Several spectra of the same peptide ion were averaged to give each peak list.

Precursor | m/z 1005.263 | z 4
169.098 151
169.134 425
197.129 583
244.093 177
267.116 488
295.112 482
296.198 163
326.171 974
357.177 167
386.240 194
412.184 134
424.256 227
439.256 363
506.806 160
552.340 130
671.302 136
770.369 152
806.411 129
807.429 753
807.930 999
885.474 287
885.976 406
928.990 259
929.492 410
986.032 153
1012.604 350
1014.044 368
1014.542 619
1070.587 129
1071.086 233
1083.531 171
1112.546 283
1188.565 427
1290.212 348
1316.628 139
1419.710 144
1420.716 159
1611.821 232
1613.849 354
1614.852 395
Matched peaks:
  1012.604 y10
  506.806 y10(2+)
  197.129 b2-18
ID: LTAGEM[Oxidation]QGGC[Carbamidomethyl]FTISSIGGLGTTHFAPIVN[Deamidated]APEVAILGVSK
Match confidence: 0.60

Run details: Biological source: Escherichia coli. The spectra were recorded with HCD fragmentation.